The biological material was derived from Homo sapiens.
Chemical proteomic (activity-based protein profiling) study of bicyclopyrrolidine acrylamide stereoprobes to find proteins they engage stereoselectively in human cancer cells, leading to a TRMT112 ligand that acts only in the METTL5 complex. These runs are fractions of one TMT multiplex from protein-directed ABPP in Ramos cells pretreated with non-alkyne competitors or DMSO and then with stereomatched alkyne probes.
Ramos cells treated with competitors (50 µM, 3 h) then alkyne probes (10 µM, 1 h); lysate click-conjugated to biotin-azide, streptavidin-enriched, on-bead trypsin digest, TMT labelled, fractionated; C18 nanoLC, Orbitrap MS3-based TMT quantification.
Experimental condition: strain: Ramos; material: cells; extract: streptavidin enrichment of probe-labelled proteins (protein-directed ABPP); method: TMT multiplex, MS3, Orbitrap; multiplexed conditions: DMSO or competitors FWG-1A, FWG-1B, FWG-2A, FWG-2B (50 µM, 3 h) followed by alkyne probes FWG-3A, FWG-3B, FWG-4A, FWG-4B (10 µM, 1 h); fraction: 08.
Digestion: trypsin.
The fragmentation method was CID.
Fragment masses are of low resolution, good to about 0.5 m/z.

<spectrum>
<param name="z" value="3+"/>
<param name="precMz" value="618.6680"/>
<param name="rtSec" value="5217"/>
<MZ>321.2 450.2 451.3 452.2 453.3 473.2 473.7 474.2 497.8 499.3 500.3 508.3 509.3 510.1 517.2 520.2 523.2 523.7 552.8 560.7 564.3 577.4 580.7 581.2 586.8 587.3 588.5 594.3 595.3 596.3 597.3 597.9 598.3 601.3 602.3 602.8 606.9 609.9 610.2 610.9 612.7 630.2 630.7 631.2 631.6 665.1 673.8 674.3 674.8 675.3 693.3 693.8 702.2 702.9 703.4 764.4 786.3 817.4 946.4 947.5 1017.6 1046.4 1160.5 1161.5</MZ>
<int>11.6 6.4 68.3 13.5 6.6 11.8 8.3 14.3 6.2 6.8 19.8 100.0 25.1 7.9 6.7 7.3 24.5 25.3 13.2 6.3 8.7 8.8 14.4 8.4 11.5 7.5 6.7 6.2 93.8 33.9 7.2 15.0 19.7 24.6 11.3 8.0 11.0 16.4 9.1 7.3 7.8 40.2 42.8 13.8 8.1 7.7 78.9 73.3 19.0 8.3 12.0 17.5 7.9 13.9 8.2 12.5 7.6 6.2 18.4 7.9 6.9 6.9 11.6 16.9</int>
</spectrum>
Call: [TMTpro]-YYWEVDVSGK[TMTpro]
ID confidence: confident, 99%
Competing matches: -
Formula: C75[13C]14H130N14[15N]4O24
Precursor error: -1.9 ppm
Explained intensity: 47%
Backbone bonds with an ion: 7 of 9
Species: Homo sapiens
Stretches of unproven order: Y1-W3
Assigned peaks: 451.3 (y1), 452.2 (y1 13C), 508.3 (y2), 509.3 (y2 13C), 523.7 (b5++), 580.7 (b6++), 595.3 (y3), 596.3 (y3 13C), 630.7 (b7++), 673.8 (b8++), 702.2 (b9++), 817.4 (b3), 946.4 (b4), 947.5 (b4 13C), 1160.5 (b6)